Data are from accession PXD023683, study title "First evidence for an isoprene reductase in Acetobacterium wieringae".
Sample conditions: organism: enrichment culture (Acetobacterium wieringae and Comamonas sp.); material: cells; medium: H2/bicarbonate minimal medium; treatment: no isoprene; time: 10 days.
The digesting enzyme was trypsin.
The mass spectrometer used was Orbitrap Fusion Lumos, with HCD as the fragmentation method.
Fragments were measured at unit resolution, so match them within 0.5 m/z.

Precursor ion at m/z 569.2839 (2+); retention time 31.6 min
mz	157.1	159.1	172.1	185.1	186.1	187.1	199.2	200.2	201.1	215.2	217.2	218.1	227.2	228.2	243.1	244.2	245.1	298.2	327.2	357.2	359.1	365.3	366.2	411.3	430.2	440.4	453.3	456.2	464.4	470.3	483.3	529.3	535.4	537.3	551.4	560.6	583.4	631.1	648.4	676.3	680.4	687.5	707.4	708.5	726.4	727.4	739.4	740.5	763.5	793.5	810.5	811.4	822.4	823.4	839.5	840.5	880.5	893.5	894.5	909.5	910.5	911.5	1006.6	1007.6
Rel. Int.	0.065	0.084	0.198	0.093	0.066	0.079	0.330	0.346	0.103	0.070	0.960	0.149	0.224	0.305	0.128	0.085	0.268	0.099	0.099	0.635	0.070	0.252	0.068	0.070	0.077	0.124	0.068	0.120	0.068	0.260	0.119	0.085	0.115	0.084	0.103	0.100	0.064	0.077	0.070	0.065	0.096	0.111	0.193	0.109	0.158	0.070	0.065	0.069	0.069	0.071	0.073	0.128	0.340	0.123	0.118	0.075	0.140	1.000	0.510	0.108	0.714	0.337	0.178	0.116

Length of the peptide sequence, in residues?
Peptide length = 11 residues.

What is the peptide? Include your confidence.
MLADGDAVFAK (0.99)

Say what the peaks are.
{"y3": 365.3, "y4": 464.4, "y5": 535.4, "y7": 707.4, "y8": 822.4, "y9": 893.5, "y10": 1006.6, "b2": 245.1, "y2-H2O": 200.2, "b2-H2O": 227.2, "b3-H2O": 298.2, "b5-H2O": 470.3, "a2": 217.2, "y3+i": 366.2, "y7+i": 708.5, "y8+i": 823.4, "y9+i": 894.5, "y10+i": 1007.6}

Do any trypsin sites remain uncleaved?
No missed sites.

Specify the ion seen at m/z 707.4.
The annotation at m/z 707.4 is y7, which stands for the last 7 residues (GDAVFAK), charge 1+.

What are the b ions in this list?
b2.